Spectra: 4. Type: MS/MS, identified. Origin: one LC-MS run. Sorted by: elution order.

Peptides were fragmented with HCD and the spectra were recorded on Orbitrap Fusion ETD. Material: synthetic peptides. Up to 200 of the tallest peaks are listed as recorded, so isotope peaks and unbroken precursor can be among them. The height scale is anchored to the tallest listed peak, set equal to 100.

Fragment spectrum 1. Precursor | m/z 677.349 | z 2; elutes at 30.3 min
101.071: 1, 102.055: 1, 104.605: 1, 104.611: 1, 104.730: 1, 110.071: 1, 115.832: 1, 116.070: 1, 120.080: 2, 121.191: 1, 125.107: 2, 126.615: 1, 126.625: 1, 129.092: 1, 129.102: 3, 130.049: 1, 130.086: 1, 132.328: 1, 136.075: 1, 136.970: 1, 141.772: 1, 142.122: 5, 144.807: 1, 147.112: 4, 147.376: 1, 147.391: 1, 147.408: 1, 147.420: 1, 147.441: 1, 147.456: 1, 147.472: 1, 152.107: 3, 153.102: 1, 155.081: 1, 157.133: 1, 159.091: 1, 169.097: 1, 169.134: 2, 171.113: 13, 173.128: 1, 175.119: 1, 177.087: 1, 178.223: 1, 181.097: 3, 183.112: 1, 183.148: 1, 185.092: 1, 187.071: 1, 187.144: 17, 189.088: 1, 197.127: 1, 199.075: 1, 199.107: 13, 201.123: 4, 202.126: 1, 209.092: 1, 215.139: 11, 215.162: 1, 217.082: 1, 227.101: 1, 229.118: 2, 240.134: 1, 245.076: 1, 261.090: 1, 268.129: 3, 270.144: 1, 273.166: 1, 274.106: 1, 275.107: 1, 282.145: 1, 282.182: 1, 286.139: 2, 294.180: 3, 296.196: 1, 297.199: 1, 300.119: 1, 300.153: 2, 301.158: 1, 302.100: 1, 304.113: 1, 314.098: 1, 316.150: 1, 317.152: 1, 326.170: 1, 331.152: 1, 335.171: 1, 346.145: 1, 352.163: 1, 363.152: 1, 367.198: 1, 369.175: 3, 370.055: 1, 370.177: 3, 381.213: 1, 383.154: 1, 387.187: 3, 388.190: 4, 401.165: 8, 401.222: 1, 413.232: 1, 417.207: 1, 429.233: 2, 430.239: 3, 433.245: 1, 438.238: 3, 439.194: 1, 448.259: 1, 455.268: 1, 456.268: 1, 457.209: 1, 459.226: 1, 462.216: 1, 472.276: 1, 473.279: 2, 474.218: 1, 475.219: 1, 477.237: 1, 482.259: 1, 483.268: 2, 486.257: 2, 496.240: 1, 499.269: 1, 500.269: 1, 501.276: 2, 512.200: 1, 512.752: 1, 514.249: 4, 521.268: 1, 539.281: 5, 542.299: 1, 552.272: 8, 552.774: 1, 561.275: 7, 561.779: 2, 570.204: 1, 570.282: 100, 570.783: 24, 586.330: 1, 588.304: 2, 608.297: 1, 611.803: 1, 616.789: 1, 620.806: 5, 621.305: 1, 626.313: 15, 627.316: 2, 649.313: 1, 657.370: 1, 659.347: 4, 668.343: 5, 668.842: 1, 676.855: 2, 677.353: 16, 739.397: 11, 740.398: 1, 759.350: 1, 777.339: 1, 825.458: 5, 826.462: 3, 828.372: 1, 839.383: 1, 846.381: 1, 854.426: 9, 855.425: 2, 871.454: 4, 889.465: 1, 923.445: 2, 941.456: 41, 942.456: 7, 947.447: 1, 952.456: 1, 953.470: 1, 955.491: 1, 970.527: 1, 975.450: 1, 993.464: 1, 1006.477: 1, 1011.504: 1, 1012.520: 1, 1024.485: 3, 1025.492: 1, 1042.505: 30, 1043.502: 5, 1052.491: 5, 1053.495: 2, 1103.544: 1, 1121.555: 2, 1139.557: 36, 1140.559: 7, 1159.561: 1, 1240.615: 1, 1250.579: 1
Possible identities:
1) LTPTSDISTGSFK (confidence 99%)
Formula: C59H96N14O22
Matched peaks: {"120.080": "immonium F", "129.102": "y1-H2O", "130.086": "y1-NH3", "147.112": "y1", "171.113": "int(TP-CO)", "173.128": "int(IS-CO)", "181.097": "int(TP-H2O)", "183.112": "int(IS-H2O)", "187.144": "a2", "189.088": "int(TS)", "197.127": "b2-H2O", "199.107": "int(TP)", "201.123": "int(IS)", "202.126": "int(IS) isotope", "215.139": "b2", "229.118": "int(DI)", "268.129": "int(PTS-H2O)", "282.145": "int(TPT-H2O)", "286.139": "int(PTS)", "294.180": "y2", "300.153": "int(TPT)", "301.158": "int(TPT) isotope", "304.113": "int(TSD)", "316.150": "int(SDI)", "381.213": "y3", "387.187": "int(TPTS)", "401.165": "int(PTSD)", "438.238": "y4", "472.276": "a5", "482.259": "b5-H2O", "500.269": "b5", "512.752": "y10-H2O^2+", "514.249": "int(PTSDI)", "521.268": "y5-H2O", "539.281": "y5", "561.275": "y11-H2O^2+", "561.779": "y11-H2O^2+ isotope", "570.282": "y11^2+", "570.783": "y11^2+ isotope", "608.297": "y6-H2O", "611.803": "y12-H2O^2+", "620.806": "y12^2+", "621.305": "y12^2+ isotope", "626.313": "y6", "627.316": "y6 isotope", "668.343": "p-H2O^2+", "668.842": "p-H2O^2+ isotope", "677.353": "p^2+", "739.397": "y7", "740.398": "y7 isotope", "854.426": "y8", "855.425": "y8 isotope", "923.445": "y9-H2O", "941.456": "y9", "942.456": "y9 isotope", "1024.485": "y10-H2O", "1025.492": "y10-H2O isotope", "1042.505": "y10", "1043.502": "y10 isotope", "1121.555": "y11-H2O", "1139.557": "y11", "1140.559": "y11 isotope"}

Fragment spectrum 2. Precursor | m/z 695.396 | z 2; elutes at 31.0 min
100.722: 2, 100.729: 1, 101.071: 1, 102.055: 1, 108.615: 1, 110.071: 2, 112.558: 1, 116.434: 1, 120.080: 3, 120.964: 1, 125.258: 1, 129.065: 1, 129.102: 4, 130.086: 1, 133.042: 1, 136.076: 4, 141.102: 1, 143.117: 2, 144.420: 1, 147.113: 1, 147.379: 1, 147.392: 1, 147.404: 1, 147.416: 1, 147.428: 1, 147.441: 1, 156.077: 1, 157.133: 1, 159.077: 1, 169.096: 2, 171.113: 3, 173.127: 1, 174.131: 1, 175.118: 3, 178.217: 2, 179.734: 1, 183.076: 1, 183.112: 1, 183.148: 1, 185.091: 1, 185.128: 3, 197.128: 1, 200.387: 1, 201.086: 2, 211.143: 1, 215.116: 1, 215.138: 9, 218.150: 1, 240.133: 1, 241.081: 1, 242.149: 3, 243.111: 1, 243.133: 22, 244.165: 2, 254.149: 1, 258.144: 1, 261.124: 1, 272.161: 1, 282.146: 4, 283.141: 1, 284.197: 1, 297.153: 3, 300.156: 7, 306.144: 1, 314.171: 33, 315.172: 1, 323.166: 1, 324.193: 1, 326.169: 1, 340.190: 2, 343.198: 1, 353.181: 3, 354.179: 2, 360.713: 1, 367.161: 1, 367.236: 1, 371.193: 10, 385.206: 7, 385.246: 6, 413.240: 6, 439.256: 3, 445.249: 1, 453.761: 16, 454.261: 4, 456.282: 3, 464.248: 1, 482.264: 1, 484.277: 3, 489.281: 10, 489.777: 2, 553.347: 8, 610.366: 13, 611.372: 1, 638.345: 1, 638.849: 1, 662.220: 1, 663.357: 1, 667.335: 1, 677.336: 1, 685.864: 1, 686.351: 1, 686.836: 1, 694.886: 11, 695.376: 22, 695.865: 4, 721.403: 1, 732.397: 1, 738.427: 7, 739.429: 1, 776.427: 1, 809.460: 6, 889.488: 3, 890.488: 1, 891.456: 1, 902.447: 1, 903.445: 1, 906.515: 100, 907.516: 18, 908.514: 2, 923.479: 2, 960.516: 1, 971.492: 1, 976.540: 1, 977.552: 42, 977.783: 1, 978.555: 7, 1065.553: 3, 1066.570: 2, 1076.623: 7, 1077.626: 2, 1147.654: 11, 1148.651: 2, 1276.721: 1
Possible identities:
1) IEAVAPAQGPPALR (confidence 99%)
Formula: C62H104N18O18
Matched peaks: {"101.071": "immonium Q", "102.055": "immonium E", "141.102": "int(AP-CO)", "143.117": "int(AV-CO)", "157.133": "int(AL-CO)", "169.096": "int(AP)", "171.113": "int(AV)", "175.118": "y1", "183.076": "int(EA-H2O)", "185.128": "int(AL)", "201.086": "int(EA)", "215.138": "a2", "240.133": "int(APA)", "242.149": "int(AVA)", "243.133": "b2", "282.146": "int(EAV-H2O)", "283.141": "int(QGP)", "297.153": "int(PAQ)", "300.156": "int(EAV)", "314.171": "b3", "315.172": "b3 isotope", "323.166": "int(GPPA)", "354.179": "int(PAQG)", "371.193": "int(EAVA)", "385.246": "a4", "413.240": "b4", "445.249": "y9-NH3^2+", "453.761": "y9^2+", "454.261": "y9^2+ isotope", "456.282": "a5", "484.277": "b5", "489.281": "y10^2+", "489.777": "y10^2+ isotope", "553.347": "y5", "610.366": "y6", "611.372": "y6 isotope", "721.403": "y7-NH3", "738.427": "y7", "739.429": "y7 isotope", "809.460": "y8", "889.488": "y9-NH3", "890.488": "y9-NH3 isotope", "906.515": "y9", "907.516": "y9 isotope", "908.514": "y9 2nd isotope", "960.516": "y10-NH3", "977.552": "y10", "978.555": "y10 isotope", "1076.623": "y11", "1077.626": "y11 isotope", "1147.654": "y12", "1148.651": "y12 isotope"}

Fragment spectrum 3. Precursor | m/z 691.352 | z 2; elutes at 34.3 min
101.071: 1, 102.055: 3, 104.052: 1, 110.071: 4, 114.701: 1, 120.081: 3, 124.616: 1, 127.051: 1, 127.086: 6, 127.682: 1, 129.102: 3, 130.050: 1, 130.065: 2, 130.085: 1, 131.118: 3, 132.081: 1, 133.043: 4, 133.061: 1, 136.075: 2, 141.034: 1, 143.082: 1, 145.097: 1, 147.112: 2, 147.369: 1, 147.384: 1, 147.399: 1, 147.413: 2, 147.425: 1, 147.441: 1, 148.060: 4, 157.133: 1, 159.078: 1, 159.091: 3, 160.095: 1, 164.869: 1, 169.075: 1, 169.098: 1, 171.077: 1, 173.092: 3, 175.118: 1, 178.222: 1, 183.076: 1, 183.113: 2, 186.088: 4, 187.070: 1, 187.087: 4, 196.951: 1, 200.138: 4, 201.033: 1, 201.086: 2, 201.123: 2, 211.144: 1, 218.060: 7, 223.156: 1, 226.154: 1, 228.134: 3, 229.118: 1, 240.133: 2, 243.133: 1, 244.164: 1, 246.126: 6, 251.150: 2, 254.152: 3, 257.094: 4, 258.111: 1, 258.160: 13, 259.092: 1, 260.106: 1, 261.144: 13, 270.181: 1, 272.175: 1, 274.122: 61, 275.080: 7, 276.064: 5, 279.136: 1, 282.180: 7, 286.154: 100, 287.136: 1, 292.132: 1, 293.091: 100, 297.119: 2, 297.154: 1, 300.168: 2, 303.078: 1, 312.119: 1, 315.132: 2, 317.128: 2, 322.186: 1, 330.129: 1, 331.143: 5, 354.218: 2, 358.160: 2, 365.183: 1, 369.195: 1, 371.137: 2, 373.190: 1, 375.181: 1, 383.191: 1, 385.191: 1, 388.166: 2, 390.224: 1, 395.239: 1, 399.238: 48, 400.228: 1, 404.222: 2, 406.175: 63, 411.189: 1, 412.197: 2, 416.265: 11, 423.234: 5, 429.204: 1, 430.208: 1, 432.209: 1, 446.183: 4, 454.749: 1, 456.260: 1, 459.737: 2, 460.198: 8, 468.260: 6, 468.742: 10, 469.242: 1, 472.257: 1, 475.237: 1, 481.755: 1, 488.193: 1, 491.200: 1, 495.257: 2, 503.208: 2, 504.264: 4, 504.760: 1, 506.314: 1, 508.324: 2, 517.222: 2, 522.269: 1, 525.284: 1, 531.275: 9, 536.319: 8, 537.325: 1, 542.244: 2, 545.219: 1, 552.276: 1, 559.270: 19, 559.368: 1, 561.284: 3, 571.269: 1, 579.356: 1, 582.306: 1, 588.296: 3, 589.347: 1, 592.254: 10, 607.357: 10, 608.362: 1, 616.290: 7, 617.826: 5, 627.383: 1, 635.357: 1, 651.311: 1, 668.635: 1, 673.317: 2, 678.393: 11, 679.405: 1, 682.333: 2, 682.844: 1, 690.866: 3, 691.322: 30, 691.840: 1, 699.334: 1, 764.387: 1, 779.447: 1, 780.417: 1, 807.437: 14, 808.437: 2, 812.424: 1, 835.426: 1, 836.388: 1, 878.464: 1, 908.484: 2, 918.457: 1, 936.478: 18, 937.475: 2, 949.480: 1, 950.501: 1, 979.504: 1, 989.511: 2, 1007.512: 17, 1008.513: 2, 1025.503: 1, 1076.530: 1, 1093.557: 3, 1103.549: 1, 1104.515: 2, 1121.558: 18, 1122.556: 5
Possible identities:
1) TALHLAAEEANLE (confidence 99%)
Formula: C59H96N16O22
Matched peaks: {"102.055": "immonium E", "110.071": "immonium H", "130.050": "y1-H2O", "145.097": "a2", "148.060": "y1", "173.092": "b2", "243.133": "y2-H2O", "261.144": "y2", "297.119": "int(EAN-H2O)", "312.119": "int(AEE-H2O)", "315.132": "int(EAN)", "322.186": "int(ALH)", "330.129": "int(AEE)", "358.160": "y3-NH3", "395.239": "a4", "404.222": "b8^2+", "423.234": "b4", "459.737": "b9-H2O^2+", "468.742": "b9^2+", "469.242": "b9^2+ isotope", "495.257": "b10-H2O^2+", "504.264": "b10^2+", "504.760": "b10^2+ isotope", "508.324": "a5", "536.319": "b5", "537.325": "b5 isotope", "552.276": "b11-H2O^2+", "561.284": "b11^2+", "579.356": "a6", "589.347": "b6-H2O", "607.357": "b6", "608.362": "b6 isotope", "617.826": "b12^2+", "678.393": "b7", "679.405": "b7 isotope", "682.844": "p-NH3^2+", "779.447": "a8", "807.437": "b8", "808.437": "b8 isotope", "908.484": "a9", "936.478": "b9", "937.475": "b9 isotope", "989.511": "b10-H2O", "1007.512": "b10", "1008.513": "b10 isotope", "1093.557": "a11", "1103.549": "b11-H2O", "1121.558": "b11", "1122.556": "b11 isotope"}

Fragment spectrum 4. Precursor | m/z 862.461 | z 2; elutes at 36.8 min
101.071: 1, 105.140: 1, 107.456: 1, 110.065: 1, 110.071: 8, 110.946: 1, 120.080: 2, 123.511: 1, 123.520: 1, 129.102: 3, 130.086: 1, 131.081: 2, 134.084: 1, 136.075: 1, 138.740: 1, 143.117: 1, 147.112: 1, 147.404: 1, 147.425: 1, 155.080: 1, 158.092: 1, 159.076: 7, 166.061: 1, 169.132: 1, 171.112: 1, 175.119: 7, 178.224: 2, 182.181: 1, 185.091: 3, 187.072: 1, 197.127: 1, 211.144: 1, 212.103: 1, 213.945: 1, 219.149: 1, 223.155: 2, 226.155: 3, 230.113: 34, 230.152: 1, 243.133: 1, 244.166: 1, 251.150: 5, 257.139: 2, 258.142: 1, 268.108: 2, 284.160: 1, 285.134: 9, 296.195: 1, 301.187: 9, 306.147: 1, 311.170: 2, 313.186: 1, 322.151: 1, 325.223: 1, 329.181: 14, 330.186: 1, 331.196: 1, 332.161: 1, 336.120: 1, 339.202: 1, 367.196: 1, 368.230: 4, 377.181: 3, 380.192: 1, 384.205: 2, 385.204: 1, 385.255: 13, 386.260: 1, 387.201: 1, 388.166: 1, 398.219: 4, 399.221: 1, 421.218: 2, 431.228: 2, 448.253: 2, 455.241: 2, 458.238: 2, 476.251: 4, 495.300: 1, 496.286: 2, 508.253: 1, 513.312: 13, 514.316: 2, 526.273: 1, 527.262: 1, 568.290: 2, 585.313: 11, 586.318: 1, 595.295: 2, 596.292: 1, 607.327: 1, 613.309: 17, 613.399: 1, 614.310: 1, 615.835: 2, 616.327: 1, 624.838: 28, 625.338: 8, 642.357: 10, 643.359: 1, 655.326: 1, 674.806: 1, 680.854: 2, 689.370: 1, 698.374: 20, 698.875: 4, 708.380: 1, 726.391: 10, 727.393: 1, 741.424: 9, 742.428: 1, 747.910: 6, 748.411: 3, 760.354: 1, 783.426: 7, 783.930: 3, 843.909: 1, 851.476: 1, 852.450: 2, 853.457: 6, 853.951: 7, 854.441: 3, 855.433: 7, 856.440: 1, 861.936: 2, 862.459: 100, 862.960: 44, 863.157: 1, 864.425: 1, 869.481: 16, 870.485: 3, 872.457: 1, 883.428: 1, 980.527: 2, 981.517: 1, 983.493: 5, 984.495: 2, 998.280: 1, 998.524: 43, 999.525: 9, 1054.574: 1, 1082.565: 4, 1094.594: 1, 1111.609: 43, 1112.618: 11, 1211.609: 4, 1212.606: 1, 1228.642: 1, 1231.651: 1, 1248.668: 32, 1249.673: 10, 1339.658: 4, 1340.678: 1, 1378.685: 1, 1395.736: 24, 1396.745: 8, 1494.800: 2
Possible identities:
1) SAAVFHLEQVEQPLR (confidence 99%)
Formula: C77H122N22O23
Matched peaks: {"101.071": "immonium Q", "110.071": "immonium H", "120.080": "immonium F", "131.081": "a2", "143.117": "int(AV-CO)", "158.092": "y1-NH3", "159.076": "b2", "171.112": "int(AV)", "175.119": "y1", "211.144": "int(PL)", "212.103": "b3-H2O", "223.155": "int(HL-CO)", "230.113": "b3", "243.133": "int(LE)", "251.150": "int(HL)", "257.139": "int(FH-CO)", "258.142": "int(FH-CO) isotope", "285.134": "int(FH)", "301.187": "a4", "311.170": "b4-H2O", "329.181": "b4", "330.186": "b4 isotope", "339.202": "int(QPL)", "368.230": "y3-NH3", "380.192": "int(HLE)", "384.205": "int(VFH)", "385.204": "int(VFH) isotope", "385.255": "y3", "386.260": "y3 isotope", "398.219": "int(FHL)", "399.221": "int(FHL) isotope", "448.253": "a5", "455.241": "int(AVFH)", "458.238": "b5-H2O", "476.251": "b5", "495.300": "y4-H2O", "496.286": "y4-NH3", "508.253": "int(HLEQ)", "513.312": "y4", "514.316": "y4 isotope", "527.262": "int(FHLE)", "585.313": "a6", "586.318": "a6 isotope", "595.295": "b6-H2O", "596.292": "b6-H2O isotope", "613.309": "b6", "614.310": "b6 isotope", "615.835": "y10-H2O^2+", "616.327": "y10-NH3^2+", "624.838": "y10^2+", "625.338": "y10^2+ isotope", "642.357": "y5", "643.359": "y5 isotope", "689.370": "y11-H2O^2+", "698.374": "y11^2+", "698.875": "y11^2+ isotope", "708.380": "b7-H2O", "726.391": "b7", "727.393": "b7 isotope", "741.424": "y6", "742.428": "y6 isotope", "747.910": "y12^2+", "748.411": "y12^2+ isotope", "783.426": "y13^2+", "783.930": "y13^2+ isotope", "851.476": "y7-H2O", "852.450": "y7-NH3", "853.457": "p-H2O^2+", "853.951": "p-NH3^2+", "854.441": "p-NH3^2+ isotope", "855.433": "b8", "856.440": "b8 isotope", "862.459": "p^2+", "862.960": "p^2+ isotope", "869.481": "y7", "870.485": "y7 isotope", "983.493": "b9", "984.495": "b9 isotope", "998.524": "y8", "999.525": "y8 isotope", "1054.574": "a10", "1082.565": "b10", "1094.594": "y9-NH3", "1111.609": "y9", "1112.618": "y9 isotope", "1211.609": "b11", "1212.606": "b11 isotope", "1231.651": "y10-NH3", "1248.668": "y10", "1249.673": "y10 isotope", "1339.658": "b12", "1340.678": "b12 isotope", "1395.736": "y11", "1396.745": "y11 isotope", "1494.800": "y12"}